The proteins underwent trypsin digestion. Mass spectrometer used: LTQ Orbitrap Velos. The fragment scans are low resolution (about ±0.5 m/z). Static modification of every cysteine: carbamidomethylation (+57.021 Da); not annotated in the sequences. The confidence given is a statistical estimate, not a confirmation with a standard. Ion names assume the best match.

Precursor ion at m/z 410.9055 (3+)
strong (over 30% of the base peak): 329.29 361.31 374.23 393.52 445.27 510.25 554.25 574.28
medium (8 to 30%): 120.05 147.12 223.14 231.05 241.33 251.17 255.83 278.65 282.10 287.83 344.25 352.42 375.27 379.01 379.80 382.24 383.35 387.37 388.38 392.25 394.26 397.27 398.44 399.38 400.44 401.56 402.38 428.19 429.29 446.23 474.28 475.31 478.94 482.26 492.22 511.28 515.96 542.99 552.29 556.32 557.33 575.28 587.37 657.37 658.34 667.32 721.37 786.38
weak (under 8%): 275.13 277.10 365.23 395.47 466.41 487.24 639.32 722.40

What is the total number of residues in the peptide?
It contains 11 residues.

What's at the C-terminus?
K, that is, lysine.

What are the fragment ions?
510.25 = b5 | 574.28 = y5 | 445.27 = y4 | 361.31 = y6^2 | 393.52 = b7^2 | 329.29 = b6^2 | 374.23 = y3 | 721.37 = y6 | 657.37 = b6 | 575.28 = y5 13C | 429.29 = b8^2 | 511.28 = b5 13C | 397.27 = b4 | 120.05 = immonium F | 515.96 = y9^2 | 446.23 = y4 13C | 287.83 = y5^2 | 478.94 = b9^2 | 542.99 = b10^2 | 658.34 = b6 13C | 223.14 = y4^2 | 147.12 = y1 | 428.19 = y4-NH3 | 786.38 = b7 | 375.27 = y3 13C | 255.83 = b5^2 | 275.13 = y2 | 466.41 = y8^2 | 722.40 = y6 13C | 639.32 = b6-H2O

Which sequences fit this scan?
VTVPLFEAVQK (0.99)

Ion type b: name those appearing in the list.
b4, b5, b6, b7, b8, b9 and b10.